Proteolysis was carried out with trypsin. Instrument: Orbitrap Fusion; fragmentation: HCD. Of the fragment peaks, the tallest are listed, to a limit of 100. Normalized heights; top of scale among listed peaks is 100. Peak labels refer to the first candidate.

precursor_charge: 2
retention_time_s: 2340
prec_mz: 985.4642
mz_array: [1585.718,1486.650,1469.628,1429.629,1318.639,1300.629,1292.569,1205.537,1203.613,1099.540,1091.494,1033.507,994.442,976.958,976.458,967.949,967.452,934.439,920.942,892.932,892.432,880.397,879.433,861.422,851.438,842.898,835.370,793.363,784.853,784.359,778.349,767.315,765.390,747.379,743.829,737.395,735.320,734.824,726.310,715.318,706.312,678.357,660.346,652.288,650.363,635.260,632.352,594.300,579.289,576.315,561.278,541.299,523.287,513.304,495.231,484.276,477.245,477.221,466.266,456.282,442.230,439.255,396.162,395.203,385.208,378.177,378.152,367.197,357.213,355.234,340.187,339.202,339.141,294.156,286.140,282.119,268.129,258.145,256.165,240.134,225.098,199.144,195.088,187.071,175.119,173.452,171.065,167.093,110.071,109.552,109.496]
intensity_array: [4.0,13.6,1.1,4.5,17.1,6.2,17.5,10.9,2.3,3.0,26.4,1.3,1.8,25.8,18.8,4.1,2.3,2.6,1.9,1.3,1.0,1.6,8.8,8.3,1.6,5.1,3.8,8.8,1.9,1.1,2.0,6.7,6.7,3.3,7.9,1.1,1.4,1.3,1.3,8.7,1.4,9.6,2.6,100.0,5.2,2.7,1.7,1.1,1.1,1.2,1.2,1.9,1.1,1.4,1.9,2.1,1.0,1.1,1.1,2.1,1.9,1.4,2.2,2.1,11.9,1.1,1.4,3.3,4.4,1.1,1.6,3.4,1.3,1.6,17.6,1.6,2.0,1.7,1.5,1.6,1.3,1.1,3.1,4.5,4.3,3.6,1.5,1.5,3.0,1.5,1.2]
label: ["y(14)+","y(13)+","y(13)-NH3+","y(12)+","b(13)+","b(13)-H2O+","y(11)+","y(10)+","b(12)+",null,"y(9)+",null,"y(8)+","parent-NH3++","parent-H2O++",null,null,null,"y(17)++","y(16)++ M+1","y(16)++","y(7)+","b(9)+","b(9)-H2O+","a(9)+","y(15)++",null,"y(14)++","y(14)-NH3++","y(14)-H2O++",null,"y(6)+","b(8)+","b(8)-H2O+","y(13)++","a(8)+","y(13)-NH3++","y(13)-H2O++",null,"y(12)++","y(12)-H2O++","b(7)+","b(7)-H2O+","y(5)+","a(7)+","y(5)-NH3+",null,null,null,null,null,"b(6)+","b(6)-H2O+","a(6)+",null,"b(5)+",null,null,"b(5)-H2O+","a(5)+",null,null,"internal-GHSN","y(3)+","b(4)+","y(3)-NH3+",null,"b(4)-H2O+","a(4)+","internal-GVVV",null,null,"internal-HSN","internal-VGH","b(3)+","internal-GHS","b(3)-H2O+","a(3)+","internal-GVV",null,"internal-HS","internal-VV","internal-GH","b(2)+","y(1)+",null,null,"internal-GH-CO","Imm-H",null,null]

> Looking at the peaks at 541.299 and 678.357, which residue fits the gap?
Here the gap is 137.058, a match for histidine (H) with its residue mass of 137.059.

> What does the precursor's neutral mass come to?
1968.914 Da [(m/z − 1.00728) × 2].

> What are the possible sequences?
EGVVVGHSNPNLDPC[+57.0215]GYR
Reliability: high, 99%

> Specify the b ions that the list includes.
b2, b3, b4, b5, b6, b7, b8, b9, b12 and b13.

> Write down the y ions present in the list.
y1, y3, y5, y6, y7, y8, y9, y10, y11, y12, y13, y14, y15, y16 and y17.

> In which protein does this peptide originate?
Tungstate ABC transporter substrate-binding protein WtpA (CFH80_07235, A0A2D3WFZ1, Sulfurospirillum cavolei), residues 127 to 144 (not unique: other genes encoding it, 1).

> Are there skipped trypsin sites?
Missed sites: 0.